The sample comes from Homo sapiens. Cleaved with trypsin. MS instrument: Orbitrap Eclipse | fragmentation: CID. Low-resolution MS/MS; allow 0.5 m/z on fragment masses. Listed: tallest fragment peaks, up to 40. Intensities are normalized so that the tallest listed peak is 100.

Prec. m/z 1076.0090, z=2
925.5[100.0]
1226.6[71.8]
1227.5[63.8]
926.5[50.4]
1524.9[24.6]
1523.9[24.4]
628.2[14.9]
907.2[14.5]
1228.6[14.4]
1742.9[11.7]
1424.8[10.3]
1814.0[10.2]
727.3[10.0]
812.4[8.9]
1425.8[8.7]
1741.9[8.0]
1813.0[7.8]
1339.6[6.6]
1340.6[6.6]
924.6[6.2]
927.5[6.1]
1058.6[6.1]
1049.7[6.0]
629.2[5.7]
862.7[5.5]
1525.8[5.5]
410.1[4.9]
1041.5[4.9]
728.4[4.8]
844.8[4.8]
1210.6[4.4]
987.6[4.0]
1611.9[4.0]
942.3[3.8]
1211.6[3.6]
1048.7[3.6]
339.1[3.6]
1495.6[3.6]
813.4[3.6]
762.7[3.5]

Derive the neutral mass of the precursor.
2150.003 Da. Working: subtract the proton mass 1.00728 from the m/z, then multiply by 2.

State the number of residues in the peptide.
It has 17 residues.

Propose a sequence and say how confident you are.
(tmtpro)-SAYDALPSTTIVSMAC(cam)C(cam)
Match probability: 0.99
Could also be: none

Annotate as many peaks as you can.
339.1  y2
410.1  y3
628.2  y5
727.3  y6
1226.6  y11
1339.6  y12
812.4  b5
925.5  b6
1210.6  b9
1424.8  b11
1523.9  b12
1741.9  b14
1813.0  b15
629.2  y5 isotope
728.4  y6 isotope
813.4  b5 isotope
926.5  b6 isotope
1211.6  b9 isotope
1227.5  y11 isotope
1340.6  y12 isotope
1425.8  b11 isotope
1524.9  b12 isotope
1814.0  b15 isotope